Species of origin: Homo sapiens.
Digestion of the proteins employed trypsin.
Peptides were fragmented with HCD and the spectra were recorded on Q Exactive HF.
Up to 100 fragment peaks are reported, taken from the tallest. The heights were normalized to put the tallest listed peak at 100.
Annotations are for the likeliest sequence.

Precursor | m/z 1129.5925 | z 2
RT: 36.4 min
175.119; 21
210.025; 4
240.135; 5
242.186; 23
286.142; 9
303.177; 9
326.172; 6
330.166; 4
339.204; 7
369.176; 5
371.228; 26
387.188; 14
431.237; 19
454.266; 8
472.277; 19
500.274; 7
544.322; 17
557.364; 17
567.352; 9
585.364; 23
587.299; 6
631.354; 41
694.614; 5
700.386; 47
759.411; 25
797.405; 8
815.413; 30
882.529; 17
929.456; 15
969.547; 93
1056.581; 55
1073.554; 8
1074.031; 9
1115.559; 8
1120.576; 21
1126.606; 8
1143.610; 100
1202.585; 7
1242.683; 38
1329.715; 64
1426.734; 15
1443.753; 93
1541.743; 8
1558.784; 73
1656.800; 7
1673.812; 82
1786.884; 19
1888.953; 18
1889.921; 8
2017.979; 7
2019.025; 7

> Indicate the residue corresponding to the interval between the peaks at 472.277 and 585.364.
Gap 113.087: leucine or isoleucine (L/I), residue mass 113.084.

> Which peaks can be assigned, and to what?
y1 +R = 175.119, y2 +Q = 303.177, y3 +Q = 431.237, y4 +L = 544.322, y5 +S = 631.354, y6 +Q = 759.411, y8 +PL = 969.547, y9 +S = 1056.581, y10 +S = 1143.610, y11 +V = 1242.683, y12 +S = 1329.715, y13 +N = 1443.753, y14 +N(deam) = 1558.784, y15 +D = 1673.812, y16 +I = 1786.884, b2 +LK = 242.186, b3 +E = 371.228, b4 +T = 472.277, b5 +I = 585.364, b6 +D = 700.386, b7 +N(deam) = 815.413, b8 +N = 929.456, b10 +SV = 1115.559, b11 +S = 1202.585, y13-NH3 = 1426.734, y14-NH3 = 1541.743, y15-NH3 = 1656.800, b4-H2O = 454.266, b5-H2O = 567.352, b7-H2O = 797.405, a5 = 557.364, p-H2O 2+ = 1120.576, internal TID = 330.166, internal PLQ = 339.204

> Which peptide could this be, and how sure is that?
LKETIDN(deam)NSVSSPLQSLQQR
Reliability: near certain

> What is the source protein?
Eukaryotic translation initiation factor 3 subunit E (EIF3E, P60228), residues 192 to 211.

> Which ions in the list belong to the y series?
y1, y2, y3, y4, y5, y6, y8, y9, y10, y11, y12, y13, y14, y15 and y16.

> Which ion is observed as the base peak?
The peak at m/z 1143.610 belongs to y10, i.e. the last 10 residues (SSPLQSLQQR), charge 1+.